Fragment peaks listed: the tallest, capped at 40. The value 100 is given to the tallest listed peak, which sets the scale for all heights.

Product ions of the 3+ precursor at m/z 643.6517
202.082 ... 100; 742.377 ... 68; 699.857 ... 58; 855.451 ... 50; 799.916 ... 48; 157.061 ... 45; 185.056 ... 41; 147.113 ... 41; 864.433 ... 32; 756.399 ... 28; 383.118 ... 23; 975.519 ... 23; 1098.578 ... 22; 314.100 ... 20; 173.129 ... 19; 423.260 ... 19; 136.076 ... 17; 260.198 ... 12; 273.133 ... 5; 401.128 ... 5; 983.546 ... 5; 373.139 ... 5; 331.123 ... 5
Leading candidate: SNESINWDKLGFDYIK
Confidence: 0.99
Modified residues: none | Elemental formula: C88H129N21O28 | Share of listed intensity explained: 83% | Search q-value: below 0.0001 | Protein: Branched-chain-amino-acid aminotransferase (ilvE, Q88H54) | Species: Pseudomonas putida | Order not fixed by the main ion series: S1-N2, N6-W7, G11-D13
Explained peaks:
- immonium Y, 136.076
- y1, 147.113
- b2-NH3, 185.056
- b2, 202.082
- y2, 260.198
- b3-NH3, 314.100
- b3, 331.123
- b4-NH3, 401.128
- y3, 423.260
- y11^2, 699.857
- y6, 742.377
- y12^2, 756.399
- y13^2, 799.916
- y7, 855.451
- y14^2, 864.433
- y8, 983.546
- y9, 1098.578

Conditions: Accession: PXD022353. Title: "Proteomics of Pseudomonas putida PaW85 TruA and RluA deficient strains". Material from Pseudomonas putida KT2440 was analysed. Sample conditions: strain: PaW85 (KT2440 isogenic); material: whole cells; genotype: rluA deletion; medium: M9 glucose + casamino acids; time: mid-log phase. Digestion: trypsin. Note that the instrument was LTQ Orbitrap XL.